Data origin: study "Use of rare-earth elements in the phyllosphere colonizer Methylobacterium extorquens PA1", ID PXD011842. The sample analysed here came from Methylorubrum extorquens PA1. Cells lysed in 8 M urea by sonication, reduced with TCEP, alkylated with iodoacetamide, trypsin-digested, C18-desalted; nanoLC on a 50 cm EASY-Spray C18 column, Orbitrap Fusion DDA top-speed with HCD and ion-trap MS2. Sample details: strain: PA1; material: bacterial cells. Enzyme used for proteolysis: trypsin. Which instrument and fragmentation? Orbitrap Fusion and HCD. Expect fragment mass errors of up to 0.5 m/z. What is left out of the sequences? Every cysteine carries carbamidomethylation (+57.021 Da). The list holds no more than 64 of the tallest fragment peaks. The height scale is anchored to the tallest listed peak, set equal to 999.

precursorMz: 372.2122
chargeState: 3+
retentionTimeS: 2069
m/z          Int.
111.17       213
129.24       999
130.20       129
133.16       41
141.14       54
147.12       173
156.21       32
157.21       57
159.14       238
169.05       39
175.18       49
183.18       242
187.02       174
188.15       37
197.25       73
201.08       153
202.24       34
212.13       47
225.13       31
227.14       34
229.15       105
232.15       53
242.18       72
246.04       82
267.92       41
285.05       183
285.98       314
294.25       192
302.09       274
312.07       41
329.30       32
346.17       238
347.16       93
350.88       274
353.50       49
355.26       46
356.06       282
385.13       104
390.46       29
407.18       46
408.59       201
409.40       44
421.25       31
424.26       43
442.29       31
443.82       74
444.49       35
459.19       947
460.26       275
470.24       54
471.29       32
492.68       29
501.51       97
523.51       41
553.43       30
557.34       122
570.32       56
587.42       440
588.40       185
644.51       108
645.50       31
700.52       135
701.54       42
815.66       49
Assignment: LDADLKLNGR
Estimated confidence: 99%
Close rivals: n/a
Modifications: none
Molecular formula: C47H83N15O16
Calculated mass: 1113.6142 Da
Matched intensity: 42%
Cleavages seen: 9 of 9
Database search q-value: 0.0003
Protein's organism: Methylorubrum extorquens
Residues the ladder does not order: none
Ions assigned: y1 = 175.18; a2 = 201.08; b2 = 229.15; y2 = 232.15; y5 2+ = 294.25; y3 = 346.17; y6 2+ = 350.88; b7 2+ = 385.13; y7 2+ = 408.59; y8 2+ = 443.82; y4 = 459.19; y4 13C = 460.26; y9 2+ = 501.51; y5-NH3 = 570.32; y5 = 587.42; y5 13C = 588.40; y6 = 700.52; y6 13C = 701.54